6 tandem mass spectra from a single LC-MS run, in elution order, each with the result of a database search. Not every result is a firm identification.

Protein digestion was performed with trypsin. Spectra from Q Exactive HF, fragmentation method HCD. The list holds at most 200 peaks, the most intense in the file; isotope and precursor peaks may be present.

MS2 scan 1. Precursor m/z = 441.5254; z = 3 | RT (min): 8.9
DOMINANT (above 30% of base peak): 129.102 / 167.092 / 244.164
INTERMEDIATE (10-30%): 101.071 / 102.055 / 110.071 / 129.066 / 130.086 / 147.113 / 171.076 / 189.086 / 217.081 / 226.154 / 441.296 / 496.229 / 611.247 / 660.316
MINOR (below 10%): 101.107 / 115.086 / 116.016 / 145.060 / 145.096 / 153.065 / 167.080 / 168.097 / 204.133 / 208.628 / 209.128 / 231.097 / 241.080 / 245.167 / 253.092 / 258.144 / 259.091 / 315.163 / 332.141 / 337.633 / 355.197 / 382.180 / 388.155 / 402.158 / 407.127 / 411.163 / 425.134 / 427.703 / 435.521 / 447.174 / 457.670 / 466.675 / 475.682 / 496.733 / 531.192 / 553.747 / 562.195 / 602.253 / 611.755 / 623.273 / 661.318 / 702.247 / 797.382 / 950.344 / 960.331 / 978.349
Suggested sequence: TDDHH[Carbamidomethyl]GTEEPK (0.40) or TDDH[Carbamidomethyl]HGTEEPK (0.30)
Same sequence; the site is what is uncertain.
Precursor neutral mass: 1321.554 Da
Peak identities, taking the likeliest candidate: 244.16 -> y2, 129.10 -> y1-H2O, 147.11 -> y1, 226.15 -> y2-H2O, 110.07 -> imm. H, 130.09 -> y1-NH3, 102.06 -> imm. E, 660.32 -> y6, 189.09 -> a2, 217.08 -> b2, 496.23 -> y8++, 611.25 -> y10++, 466.68 -> b8-H2O++, 427.70 -> y7++, 475.68 -> b8++, 355.20 -> y3-H2O, 245.17 -> y2 isotope, 253.09 -> DH internal, 602.25 -> y10-H2O++, 402.16 -> b7-H2O++, 496.73 -> y8++ isotope, 553.75 -> y9++, 241.08 -> EE-H2O internal, 101.11 -> imm. K, 562.20 -> DDHH[Carbamidomethyl] internal, 950.34 -> b8, 435.52 -> p-H2O+++, 702.25 -> b6-H2O, 531.19 -> b9-H2O++, 661.32 -> y6 isotope, 411.16 -> b7++, 447.17 -> DHH[Carbamidomethyl] internal, 259.09 -> EE internal, 231.10 -> TE internal

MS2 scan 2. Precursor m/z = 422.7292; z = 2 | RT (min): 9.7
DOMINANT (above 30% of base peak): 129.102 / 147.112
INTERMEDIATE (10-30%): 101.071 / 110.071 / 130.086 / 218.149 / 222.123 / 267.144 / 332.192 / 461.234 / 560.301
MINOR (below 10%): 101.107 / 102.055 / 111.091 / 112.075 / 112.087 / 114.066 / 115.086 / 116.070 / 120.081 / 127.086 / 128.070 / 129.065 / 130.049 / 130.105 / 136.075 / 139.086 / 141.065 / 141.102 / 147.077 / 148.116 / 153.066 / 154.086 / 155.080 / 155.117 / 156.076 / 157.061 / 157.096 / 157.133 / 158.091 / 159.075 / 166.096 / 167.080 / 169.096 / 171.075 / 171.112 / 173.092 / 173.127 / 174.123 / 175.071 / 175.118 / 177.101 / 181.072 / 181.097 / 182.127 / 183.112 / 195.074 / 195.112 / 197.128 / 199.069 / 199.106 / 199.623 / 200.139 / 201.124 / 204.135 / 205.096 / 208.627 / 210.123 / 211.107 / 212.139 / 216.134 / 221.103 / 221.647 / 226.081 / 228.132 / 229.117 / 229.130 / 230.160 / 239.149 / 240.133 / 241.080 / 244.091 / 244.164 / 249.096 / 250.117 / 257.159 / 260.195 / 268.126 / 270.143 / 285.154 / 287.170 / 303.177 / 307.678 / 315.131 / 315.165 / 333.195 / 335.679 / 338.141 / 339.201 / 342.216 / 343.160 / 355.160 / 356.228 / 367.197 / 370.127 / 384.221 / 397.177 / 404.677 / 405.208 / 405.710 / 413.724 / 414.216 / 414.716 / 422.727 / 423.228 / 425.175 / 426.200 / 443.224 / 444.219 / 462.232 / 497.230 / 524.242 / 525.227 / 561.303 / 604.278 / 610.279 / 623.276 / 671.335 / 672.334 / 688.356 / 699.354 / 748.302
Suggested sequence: [Formyl]-KQVENAK (0.90)
Theoretical neutral mass: 843.4450 Da
Bonds covered: 6 of 6
Precursor neutral mass: 843.444 Da
Peak identities: 129.10 -> a1, 147.11 -> y1, 560.30 -> y5, 130.09 -> y1-NH3, 218.15 -> y2, 461.23 -> y4, 267.14 -> b2-H2O, 101.07 -> imm. Q, 332.19 -> y3, 102.06 -> imm. E, 671.34 -> y6-NH3, 285.15 -> b2, 443.22 -> y4-H2O, 268.13 -> b2-NH3, 335.68 -> y6-H2O++, 561.30 -> y5 isotope, 200.14 -> y2-H2O, 201.12 -> y2-NH3, 422.73 -> p++, 130.11 -> a1 isotope, 157.10 -> b1, 343.16 -> VEN internal, 414.22 -> p-NH3++, 423.23 -> p++ isotope, 315.17 -> y3-NH3, 257.16 -> a2, 211.11 -> VE-H2O internal, 610.28 -> b5-NH3, 413.72 -> p-H2O++, 688.36 -> y6, 244.09 -> EN internal, 226.08 -> EN-H2O internal, 101.11 -> imm. K, 672.33 -> y6-NH3 isotope, 229.12 -> VE internal, 367.20 -> b3-NH3, 384.22 -> b3, 414.72 -> p-NH3++ isotope, 356.23 -> a3, 315.13 -> ENA internal, 333.20 -> y3 isotope, 228.13 -> QV internal, 148.12 -> y1 isotope

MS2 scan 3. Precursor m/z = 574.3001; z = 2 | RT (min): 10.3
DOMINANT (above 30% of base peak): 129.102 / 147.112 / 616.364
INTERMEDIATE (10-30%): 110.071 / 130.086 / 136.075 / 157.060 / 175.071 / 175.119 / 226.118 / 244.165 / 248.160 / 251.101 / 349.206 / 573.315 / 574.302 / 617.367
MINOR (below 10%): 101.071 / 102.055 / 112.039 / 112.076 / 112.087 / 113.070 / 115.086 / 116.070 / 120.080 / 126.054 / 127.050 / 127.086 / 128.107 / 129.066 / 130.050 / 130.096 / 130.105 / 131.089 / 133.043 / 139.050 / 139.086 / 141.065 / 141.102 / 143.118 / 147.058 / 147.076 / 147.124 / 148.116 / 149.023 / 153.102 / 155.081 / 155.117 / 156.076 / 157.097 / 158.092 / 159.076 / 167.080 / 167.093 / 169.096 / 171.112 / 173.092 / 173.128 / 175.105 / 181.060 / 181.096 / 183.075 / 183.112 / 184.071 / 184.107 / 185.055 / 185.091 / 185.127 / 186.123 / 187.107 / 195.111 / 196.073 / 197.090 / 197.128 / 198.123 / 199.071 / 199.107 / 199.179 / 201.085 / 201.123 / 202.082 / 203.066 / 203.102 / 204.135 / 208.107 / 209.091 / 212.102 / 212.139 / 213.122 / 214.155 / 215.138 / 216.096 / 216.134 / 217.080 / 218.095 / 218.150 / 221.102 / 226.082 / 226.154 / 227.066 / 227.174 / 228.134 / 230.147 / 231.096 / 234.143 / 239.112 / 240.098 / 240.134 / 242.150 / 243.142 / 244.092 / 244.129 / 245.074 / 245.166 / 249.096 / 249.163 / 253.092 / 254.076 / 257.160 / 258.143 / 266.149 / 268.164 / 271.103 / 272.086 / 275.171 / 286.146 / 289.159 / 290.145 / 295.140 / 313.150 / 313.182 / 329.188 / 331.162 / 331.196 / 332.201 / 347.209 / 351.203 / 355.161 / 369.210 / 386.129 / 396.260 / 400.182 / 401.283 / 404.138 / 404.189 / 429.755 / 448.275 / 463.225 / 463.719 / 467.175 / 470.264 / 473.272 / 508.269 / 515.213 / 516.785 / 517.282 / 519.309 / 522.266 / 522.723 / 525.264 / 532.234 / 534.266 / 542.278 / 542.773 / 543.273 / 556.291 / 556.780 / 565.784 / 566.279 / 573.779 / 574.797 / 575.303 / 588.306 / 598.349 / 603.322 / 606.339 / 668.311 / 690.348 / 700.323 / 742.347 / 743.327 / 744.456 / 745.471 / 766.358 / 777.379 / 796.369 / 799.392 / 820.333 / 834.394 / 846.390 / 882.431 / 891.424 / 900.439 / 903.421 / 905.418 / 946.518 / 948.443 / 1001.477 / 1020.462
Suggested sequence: N[Deamidated]SSNKPAVTTK (0.98)
Theoretical neutral mass: 1146.5881 Da
Bonds covered: 10 of 10
Precursor neutral mass: 1146.586 Da
Peak identities: 129.10 -> y1-H2O, 147.11 -> y1, 616.36 -> y6, 130.09 -> y1-NH3, 248.16 -> y2, 349.21 -> y3, 617.37 -> y6 isotope, 574.30 -> p++, 175.07 -> a2, 331.20 -> y3-H2O, 203.07 -> b2, 268.16 -> PAV internal, 272.09 -> b3-H2O, 744.46 -> y7, 230.15 -> y2-H2O, 598.35 -> y6-H2O, 516.79 -> y10++, 185.06 -> b2-H2O, 369.21 -> PAVT internal, 565.78 -> p-NH3++, 386.13 -> b4-H2O, 700.32 -> b7, 404.14 -> b4, 473.27 -> y9++, 799.39 -> b8, 148.12 -> y1 isotope, 532.23 -> b5, 515.21 -> b5-NH3, 448.28 -> y4, 396.26 -> KPAV internal, 249.16 -> y2 isotope, 1001.48 -> b10, 519.31 -> y5, 429.76 -> y8++, 131.09 -> y1-NH3 isotope, 900.44 -> b9, 882.43 -> b9-H2O, 508.27 -> y10-NH3++, 332.20 -> y3-H2O isotope

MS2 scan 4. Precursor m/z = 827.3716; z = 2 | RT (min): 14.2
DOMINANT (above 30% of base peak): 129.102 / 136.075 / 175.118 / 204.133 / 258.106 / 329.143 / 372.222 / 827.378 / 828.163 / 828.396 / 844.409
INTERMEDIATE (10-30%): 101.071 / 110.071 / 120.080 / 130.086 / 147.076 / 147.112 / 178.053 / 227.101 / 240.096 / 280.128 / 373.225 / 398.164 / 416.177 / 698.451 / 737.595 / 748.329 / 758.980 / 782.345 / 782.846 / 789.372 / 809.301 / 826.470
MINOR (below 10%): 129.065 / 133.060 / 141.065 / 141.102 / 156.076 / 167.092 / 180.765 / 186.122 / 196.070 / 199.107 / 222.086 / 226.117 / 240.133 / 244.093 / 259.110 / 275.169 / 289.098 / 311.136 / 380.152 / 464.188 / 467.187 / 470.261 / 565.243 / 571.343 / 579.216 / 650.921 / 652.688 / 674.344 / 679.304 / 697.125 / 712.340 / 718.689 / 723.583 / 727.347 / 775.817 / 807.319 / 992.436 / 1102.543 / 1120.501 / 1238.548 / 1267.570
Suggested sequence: [Formyl]-TQASSSFQDSSQPAGK (0.90)
Theoretical neutral mass: 1652.7278 Da
Bonds covered: 9 of 15
Precursor neutral mass: 1652.729 Da
Peak identities: 372.22 -> y4, 258.11 -> b2, 129.10 -> y1-H2O, 329.14 -> b3, 204.13 -> y2, 240.10 -> b2-H2O, 147.11 -> y1, 398.16 -> b4-H2O, 416.18 -> b4, 120.08 -> imm. F, 373.23 -> y4 isotope, 789.37 -> y8, 101.07 -> imm. Q, 130.09 -> y1-NH3, 1238.55 -> y12, 226.12 -> PAG internal, 186.12 -> y2-H2O, 674.34 -> y7, 259.11 -> b2 isotope, 311.14 -> b3-H2O, 275.17 -> y3

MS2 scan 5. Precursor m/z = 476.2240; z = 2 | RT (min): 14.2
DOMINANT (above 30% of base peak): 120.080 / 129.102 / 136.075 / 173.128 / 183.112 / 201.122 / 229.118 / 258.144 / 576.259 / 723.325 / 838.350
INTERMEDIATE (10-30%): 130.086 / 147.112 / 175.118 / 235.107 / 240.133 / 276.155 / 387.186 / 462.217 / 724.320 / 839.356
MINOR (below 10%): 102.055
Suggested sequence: IDFNGEEK (0.99)
Theoretical neutral mass: 950.4345 Da
Bonds covered: 6 of 7
Precursor neutral mass: 950.433 Da
Termini: one end was not made by the enzyme
Peak identities: 120.08 -> imm. F, 129.10 -> y1-H2O, 201.12 -> a2, 258.14 -> y2-H2O, 838.35 -> y7, 723.33 -> y6, 229.12 -> b2, 576.26 -> y5, 462.22 -> y4, 276.16 -> y2, 147.11 -> y1, 839.36 -> y7 isotope, 387.19 -> y3-H2O, 130.09 -> y1-NH3, 102.06 -> imm. E

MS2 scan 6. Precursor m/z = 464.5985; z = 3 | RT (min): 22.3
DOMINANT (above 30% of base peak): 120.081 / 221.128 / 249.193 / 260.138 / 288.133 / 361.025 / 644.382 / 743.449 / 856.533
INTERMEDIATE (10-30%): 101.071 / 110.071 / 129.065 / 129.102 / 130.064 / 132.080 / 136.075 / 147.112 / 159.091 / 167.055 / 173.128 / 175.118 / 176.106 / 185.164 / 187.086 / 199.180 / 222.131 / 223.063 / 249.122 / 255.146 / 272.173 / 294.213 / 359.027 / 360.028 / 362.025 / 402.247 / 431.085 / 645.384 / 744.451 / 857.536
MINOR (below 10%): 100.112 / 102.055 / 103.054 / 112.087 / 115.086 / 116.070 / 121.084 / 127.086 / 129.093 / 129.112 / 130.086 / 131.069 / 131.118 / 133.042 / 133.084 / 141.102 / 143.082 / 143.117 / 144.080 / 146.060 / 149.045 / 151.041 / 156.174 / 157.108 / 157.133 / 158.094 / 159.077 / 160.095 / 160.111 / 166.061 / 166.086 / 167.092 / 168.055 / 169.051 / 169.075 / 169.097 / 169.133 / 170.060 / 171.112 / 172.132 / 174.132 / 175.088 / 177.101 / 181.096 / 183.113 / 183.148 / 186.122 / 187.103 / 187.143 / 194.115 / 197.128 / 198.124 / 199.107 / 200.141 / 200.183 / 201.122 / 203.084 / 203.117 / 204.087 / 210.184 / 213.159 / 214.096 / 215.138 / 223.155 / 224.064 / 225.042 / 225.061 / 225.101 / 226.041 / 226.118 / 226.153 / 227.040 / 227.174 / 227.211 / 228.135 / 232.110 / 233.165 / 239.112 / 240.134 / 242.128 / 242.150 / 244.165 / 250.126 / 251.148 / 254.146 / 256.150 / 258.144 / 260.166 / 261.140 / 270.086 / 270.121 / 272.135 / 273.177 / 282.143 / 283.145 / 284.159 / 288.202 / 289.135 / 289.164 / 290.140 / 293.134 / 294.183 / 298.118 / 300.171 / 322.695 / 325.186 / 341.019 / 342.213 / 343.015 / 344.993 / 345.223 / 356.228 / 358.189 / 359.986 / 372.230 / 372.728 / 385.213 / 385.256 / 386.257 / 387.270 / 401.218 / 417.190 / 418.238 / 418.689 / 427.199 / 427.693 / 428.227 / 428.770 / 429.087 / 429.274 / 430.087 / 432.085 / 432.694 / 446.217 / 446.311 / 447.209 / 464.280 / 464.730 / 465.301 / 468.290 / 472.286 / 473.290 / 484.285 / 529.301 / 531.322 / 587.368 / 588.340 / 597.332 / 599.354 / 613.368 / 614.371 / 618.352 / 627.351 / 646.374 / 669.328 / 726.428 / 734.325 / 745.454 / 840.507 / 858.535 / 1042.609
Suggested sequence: TFTWLVGK[Carbamidomethyl]INR (0.75)
Precursor neutral mass: 1390.774 Da
Peak identities: 221.13 -> a2, 120.08 -> imm. F, 644.38 -> y5, 743.45 -> y6, 856.53 -> y7, 175.12 -> y1, 159.09 -> imm. W, 744.45 -> y6 isotope, 857.54 -> y7 isotope, 645.38 -> y5 isotope, 249.12 -> b2, 222.13 -> a2 isotope, 402.25 -> y3, 372.23 -> y6++, 158.09 -> y1-NH3, 121.08 -> imm. F isotope, 289.16 -> y2, 428.77 -> y7++, 401.22 -> TWL internal, 322.70 -> y5++, 627.35 -> y5-NH3, 112.09 -> imm. R-NH3, 726.43 -> y6-NH3, 160.10 -> imm. W isotope, 372.73 -> y6++ isotope, 272.14 -> y2-NH3, 745.45 -> y6 2nd isotope, 294.18 -> y4++, 429.27 -> y7++ isotope, 858.54 -> y7 2nd isotope, 129.11 -> imm. R, 1042.61 -> y8, 157.11 -> y1-H2O, 342.21 -> VGK[Carbamidomethyl] internal, 356.23 -> GK[Carbamidomethyl]I internal, 250.13 -> b2 isotope